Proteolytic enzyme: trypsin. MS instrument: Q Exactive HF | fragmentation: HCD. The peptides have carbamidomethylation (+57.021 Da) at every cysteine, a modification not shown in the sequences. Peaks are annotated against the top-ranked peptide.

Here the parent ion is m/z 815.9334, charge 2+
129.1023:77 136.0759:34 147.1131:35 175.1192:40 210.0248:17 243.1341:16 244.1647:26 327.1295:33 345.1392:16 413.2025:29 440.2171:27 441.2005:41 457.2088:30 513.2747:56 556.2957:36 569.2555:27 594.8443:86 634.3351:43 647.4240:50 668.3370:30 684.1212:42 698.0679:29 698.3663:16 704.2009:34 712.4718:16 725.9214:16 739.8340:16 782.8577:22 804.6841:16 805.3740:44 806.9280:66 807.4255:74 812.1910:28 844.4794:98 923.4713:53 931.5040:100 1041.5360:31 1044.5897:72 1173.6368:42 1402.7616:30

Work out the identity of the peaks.
129.1023 → y1-H2O
147.1131 → y1
243.1341 → internal LE
327.1295 → b3-H2O
345.1392 → b3
440.2171 → b4-H2O
441.2005 → b4-NH3
569.2555 → b5-H2O
634.3351 → y5
698.3663 → internal PLTKEE
806.9280 → p-H2O^2+
807.4255 → p-NH3^2+
844.4794 → y7
931.5040 → y8
1044.5897 → y9
1173.6368 → y10

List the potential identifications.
{"QTDLELSPLTKEEK": 0.99}

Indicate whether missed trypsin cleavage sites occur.
Yes, 1: after K11.